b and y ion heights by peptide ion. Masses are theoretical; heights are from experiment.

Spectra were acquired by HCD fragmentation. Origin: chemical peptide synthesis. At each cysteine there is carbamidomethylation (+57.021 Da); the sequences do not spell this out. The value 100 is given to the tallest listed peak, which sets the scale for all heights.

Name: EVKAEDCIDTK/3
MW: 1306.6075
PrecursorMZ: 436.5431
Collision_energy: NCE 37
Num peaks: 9
147.113 41 y1
229.118 4 b2
248.160 100 y2
363.187 49 y3
476.271 20 y4
636.302 18 y5
751.329 1 y6
832.351 1 b7
951.409 3 y8

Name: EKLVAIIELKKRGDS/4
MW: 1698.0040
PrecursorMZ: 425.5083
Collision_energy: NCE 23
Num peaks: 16
258.145 2 b2
271.171 1 b5(2+)
349.205 10 y9(3+)
371.229 2 b3
386.900 11 y10(3+)
402.240 6 y7(2+)
410.579 7 y11(3+)
466.762 24 y8(2+)
470.297 4 b4
523.304 100 y9(2+)
531.994 2 b14(3+)
541.334 12 b5
562.294 1 y5
579.846 36 y10(2+)
615.364 22 y11(2+)
654.419 3 b6

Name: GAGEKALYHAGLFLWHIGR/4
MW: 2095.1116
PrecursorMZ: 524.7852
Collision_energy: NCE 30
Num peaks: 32
175.119 9 y1
232.140 24 y2
241.645 58 y4(2+)
334.685 45 y5(2+)
345.224 67 y3
391.227 10 y6(2+)
436.244 45 y11(3+)
464.238 34 b9(2+)
482.283 100 y4
490.598 9 y12(3+)
499.756 11 b10(2+)
514.262 9 b6
528.267 27 b11(2+)
549.814 24 y9(2+)
551.972 8 y14(3+)
584.809 44 b12(2+)
585.333 69 y10(2+)
627.346 24 b7
637.684 9 y16(3+)
653.862 43 y11(2+)
656.692 50 y17(3+)
658.343 74 b13(2+)
668.363 73 y5
714.885 47 b14(2+)
735.394 25 y12(2+)
781.447 26 y6
790.409 43 b8
807.925 19 b15(2+)
827.454 25 y14(2+)
928.515 8 y7
1098.621 19 y9
1169.658 7 y10

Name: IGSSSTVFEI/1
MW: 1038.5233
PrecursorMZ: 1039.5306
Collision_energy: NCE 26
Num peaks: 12
258.145 9 b3
345.177 10 b4
408.213 21 y3
432.209 10 b5
533.257 24 b6
608.329 14 y5
632.325 100 b7
695.361 9 y6
779.393 48 b8
782.393 9 y7
869.425 9 y8
908.436 90 b9